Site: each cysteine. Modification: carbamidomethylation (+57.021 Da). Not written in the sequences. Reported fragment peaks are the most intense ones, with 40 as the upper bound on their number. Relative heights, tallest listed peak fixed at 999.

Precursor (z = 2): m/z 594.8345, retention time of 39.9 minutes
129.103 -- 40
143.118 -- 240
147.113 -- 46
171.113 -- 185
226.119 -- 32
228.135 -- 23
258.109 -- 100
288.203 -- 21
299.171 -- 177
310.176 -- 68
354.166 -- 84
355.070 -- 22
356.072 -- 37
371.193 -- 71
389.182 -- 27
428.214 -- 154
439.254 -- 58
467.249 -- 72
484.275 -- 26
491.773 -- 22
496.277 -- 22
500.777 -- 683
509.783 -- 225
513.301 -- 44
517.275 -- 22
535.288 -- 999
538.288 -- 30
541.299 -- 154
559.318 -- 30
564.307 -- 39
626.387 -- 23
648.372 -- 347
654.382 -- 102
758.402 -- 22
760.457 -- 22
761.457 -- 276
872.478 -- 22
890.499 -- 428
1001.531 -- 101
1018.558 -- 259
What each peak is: [(129.103, "y1-H2O"), (143.118, "a2"), (147.113, "y1"), (171.113, "b2"), (226.119, "int(PQ)"), (228.135, "int(VQ)"), (258.109, "int(QE)"), (299.171, "b3"), (310.176, "y2"), (371.193, "int(QEL)"), (389.182, "int(PQY)"), (428.214, "b4"), (484.275, "int(QELL)"), (500.777, "y8-H2O++"), (509.783, "y8++"), (513.301, "a5"), (517.275, "y4-H2O"), (535.288, "y4"), (541.299, "b5"), (559.318, "y9++"), (626.387, "a6"), (648.372, "y5"), (654.382, "b6"), (761.457, "y6"), (890.499, "y7"), (1001.531, "y8-NH3"), (1018.558, "y8")]
Assignment: AVQELLPQYK
ID confidence: 0.99
Other contenders: nothing close
Mods: none
Theoretical neutral mass: 1187.6550 Da
Precursor mass error: -0.5 ppm
Source protein: DNA replication licensing factor MCM7 (MCM7, P33993)
Position in protein: 80-89
Taxon: Homo sapiens
Residues whose order the peaks leave open: P7-Q8

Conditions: The sample was prepared from Homo sapiens. The data were collected using HCD fragmentation.